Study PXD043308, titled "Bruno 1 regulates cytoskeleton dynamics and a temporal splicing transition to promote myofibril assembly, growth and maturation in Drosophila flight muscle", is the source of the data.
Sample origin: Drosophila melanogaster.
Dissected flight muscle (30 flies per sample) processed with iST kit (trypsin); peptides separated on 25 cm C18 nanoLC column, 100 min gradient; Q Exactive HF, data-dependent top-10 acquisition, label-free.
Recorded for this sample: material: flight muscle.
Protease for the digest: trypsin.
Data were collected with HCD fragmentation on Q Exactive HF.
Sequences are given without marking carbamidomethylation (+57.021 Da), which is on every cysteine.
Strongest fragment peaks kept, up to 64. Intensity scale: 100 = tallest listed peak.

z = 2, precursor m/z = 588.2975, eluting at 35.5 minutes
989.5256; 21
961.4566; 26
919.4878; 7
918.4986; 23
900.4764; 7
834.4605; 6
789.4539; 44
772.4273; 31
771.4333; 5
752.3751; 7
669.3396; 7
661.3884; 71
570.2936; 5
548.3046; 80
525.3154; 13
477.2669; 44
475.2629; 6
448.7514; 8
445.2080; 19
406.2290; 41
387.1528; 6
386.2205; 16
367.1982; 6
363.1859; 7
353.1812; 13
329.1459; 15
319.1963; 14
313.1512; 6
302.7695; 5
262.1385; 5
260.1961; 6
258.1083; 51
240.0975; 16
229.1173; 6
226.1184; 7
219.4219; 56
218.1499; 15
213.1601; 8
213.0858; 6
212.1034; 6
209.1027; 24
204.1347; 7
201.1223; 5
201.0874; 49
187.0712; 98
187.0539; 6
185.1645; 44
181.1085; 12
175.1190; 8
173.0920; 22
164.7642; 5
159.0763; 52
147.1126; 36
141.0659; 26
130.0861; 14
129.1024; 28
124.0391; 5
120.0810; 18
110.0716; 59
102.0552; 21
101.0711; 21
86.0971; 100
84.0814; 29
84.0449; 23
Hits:
#1 GEAEQLAASTAK, probability 99%
Molecular formula: C48H82N14O20
Calculated monoisotopic mass: 1174.5830 Da
Error: -2.2 ppm
Intensity explained: 67%
Bond coverage: 10 of 11
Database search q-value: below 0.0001
Precursor neutral mass: 1174.580 Da
Residues the ladder does not order: G1-E2
Ion assignments: Imm-E-H2O at 84.0449 | Imm-K-NH3 at 84.0814 | Imm-L/I at 86.0971 | Imm-Q at 101.0711 | Imm-E at 102.0552 | y1-H2O at 129.1024 | y1-NH3 at 130.0861 | y1 at 147.1126 | a2 at 159.0763 | internal TA at 173.0920 | b2 at 187.0712 | internal EA at 201.0874 | y2-NH3 at 201.1223 | y2 at 218.1499 | b3-H2O at 240.0975 | b3 at 258.1083 | y3 at 319.1963 | internal AEQ at 329.1459 | y8-H2O(2+) at 386.2205 | b4 at 387.1528 | y4 at 406.2290 | y5 at 477.2669 | y6 at 548.3046 | y7 at 661.3884 | y8-H2O at 771.4333 | y8-NH3 at 772.4273 | y8 at 789.4539 | y9-H2O at 900.4764 | y10 at 989.5256